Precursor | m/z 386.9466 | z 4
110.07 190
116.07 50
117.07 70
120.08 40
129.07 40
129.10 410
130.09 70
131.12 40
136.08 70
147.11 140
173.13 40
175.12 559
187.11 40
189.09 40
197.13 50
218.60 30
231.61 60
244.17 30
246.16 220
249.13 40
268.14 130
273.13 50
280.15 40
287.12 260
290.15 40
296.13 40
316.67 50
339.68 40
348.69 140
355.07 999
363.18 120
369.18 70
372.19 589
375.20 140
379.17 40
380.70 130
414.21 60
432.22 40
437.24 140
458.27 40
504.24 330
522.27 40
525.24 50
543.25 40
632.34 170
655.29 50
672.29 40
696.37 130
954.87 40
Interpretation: EREQELQKEEAR
Confidence: 99%
Mass error: -1.1 ppm; Bonds covered: 8 of 11; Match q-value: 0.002; Protein match: Spectrin alpha chain, erythrocytic 1 (Spta1, P08032); Residues: 2136-2147; Species: Mus musculus; Measured neutral mass: 1543.757 Da; Residues the ladder does not order: E1-Q4
Peaks accounted for: 175.12: y1; 246.16: y2; 375.20: y3; 504.24: y4; 632.34: y5; 316.67: y5^2+; 380.70: y6^2+; 437.24: y7^2+; 543.25: b4; 672.29: b5; 372.19: y6-17^2+; 268.14: b2-18; 525.24: b4-18; 414.21: int REQ

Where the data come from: The sample was obtained from Mus musculus. Conditions of this sample: material: brain. Digestion protease: trypsin. The instrument in this experiment was Q Exactive.